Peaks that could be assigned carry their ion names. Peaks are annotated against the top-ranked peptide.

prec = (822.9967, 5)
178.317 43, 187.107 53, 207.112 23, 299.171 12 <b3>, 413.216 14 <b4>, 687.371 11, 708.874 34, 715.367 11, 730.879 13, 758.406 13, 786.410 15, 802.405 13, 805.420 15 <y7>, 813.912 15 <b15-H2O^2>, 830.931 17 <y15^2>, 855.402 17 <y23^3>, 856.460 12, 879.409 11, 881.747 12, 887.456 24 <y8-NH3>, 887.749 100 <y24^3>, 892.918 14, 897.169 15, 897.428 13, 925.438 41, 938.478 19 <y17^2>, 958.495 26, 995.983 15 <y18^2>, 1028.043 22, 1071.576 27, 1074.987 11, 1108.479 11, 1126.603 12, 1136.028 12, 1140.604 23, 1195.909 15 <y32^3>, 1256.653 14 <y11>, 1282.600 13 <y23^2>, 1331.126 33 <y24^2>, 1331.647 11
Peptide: VAQNIPIEEGHYVPPSEEMDTNGPLHSQHVLGMLSER
Confidence: 90%
Modifications: none; Elemental formula: C177H276N50O59S2; Monoisotopic mass: 4109.9575 Da; Precursor mass error: -2.5 ppm; Intensity explained: 39%; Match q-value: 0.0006; Precursor neutral mass: 4109.947 Da; Residues whose order the peaks leave open: V1-Q3, P6-V13, P15-M19, T21-N22, G23-H26, S27-V30, L31-R37
Probably mixed in: LDPTFLATAEGSPVAR, 2+, precursor 822.93. Ions: b6 687.371, b7 758.406, y8 786.410, y10 958.495, y11 1071.576

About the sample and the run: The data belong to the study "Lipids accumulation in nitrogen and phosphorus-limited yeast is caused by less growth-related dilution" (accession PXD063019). Species in the dataset: Yarrowia lipolytica and Rhodotorula toruloides. Sample details: strain: IFO0880; material: cells; method: label-free data-dependent acquisition, Orbitrap Fusion Lumos. The digesting enzyme was trypsin. Note that fragmentation was by HCD.